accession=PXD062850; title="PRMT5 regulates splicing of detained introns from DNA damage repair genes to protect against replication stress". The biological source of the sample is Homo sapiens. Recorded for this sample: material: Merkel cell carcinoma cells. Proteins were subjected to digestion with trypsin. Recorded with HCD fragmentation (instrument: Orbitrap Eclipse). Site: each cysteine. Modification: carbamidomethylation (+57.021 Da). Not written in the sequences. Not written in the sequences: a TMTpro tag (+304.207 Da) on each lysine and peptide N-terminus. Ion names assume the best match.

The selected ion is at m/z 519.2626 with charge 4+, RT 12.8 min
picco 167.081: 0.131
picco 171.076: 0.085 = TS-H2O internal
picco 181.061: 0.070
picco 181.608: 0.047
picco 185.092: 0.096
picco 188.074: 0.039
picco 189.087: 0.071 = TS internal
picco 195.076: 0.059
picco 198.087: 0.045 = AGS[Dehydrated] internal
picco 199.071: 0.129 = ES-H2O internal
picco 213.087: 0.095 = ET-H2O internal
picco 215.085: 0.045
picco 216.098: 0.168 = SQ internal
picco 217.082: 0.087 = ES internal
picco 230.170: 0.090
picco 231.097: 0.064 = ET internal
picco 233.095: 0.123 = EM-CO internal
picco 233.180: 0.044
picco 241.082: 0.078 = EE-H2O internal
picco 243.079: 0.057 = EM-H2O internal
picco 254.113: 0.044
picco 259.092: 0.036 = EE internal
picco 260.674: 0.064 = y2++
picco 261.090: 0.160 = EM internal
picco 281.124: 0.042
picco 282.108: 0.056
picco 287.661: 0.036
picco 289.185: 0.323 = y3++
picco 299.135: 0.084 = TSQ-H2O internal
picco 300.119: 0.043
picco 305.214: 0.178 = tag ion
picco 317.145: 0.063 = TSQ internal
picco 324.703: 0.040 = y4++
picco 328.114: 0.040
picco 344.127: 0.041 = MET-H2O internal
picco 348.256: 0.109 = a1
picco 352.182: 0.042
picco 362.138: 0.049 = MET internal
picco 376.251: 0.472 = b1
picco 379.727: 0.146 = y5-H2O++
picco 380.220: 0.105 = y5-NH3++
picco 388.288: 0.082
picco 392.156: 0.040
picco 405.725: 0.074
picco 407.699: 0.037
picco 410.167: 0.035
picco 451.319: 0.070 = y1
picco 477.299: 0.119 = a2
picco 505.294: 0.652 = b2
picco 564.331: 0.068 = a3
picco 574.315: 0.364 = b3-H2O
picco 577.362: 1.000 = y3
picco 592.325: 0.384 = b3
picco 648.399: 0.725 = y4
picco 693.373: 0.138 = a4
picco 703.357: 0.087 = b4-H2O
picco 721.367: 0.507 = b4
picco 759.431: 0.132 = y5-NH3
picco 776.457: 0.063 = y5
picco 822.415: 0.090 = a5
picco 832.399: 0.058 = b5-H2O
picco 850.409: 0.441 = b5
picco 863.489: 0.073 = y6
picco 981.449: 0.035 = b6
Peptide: AESEEMETSQAGS[Dehydrated]K
Conf.: 90%
Monoisotopic mass: 2073.0181 Da
Cleavages seen: 12 of 13
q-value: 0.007
Organism: Homo sapiens